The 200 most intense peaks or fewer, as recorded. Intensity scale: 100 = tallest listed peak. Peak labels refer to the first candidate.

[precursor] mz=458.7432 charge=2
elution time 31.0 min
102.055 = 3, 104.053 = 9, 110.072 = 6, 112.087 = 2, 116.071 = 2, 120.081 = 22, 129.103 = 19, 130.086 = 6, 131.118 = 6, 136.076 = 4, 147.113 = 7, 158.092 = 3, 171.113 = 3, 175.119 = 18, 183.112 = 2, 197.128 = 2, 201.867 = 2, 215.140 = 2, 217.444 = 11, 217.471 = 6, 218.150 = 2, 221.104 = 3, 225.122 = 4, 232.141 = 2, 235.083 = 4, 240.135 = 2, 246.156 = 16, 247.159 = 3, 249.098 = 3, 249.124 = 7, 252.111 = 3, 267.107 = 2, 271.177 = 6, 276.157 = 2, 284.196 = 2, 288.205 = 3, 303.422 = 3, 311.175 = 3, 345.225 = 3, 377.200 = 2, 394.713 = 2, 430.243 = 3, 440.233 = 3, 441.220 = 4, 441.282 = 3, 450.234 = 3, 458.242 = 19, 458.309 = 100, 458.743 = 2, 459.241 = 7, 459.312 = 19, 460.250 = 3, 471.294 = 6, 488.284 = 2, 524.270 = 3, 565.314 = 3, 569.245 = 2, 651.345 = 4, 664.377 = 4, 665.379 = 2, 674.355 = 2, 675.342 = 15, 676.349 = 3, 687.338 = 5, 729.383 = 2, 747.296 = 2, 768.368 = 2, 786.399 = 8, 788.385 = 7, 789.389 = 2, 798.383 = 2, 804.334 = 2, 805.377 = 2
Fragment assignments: 147.11 y1 +K | 276.16 y2 +E | 377.20 y3 +T | 524.27 y4 +F | 687.34 y5 +Y | 788.39 y6 +T | 129.10 y1-H2O | 130.09 y1-NH3 | 450.23 p-NH3^2+ | 458.74 p^2+ | 102.06 imm(E) | 120.08 imm(F) | 136.08 imm(Y) | 789.39 y6 M+1
Likeliest peptide: KTYFTEK (prob. 99%)
Modifications: none
Matched intensity: 20%
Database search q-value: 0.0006
Protein: Neuronal calcium sensor 1 (NCS1, P62166)
Residues: 19-25
Taxon: Homo sapiens
Precursor neutral mass: 915.472 Da
Residues the ladder does not order: none

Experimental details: Sample source (organism): Homo sapiens. Sample details: material: brain tissue; clinical group: idiopathic Parkinson's disease. The protease here was trypsin. Setup: Q Exactive HF, HCD.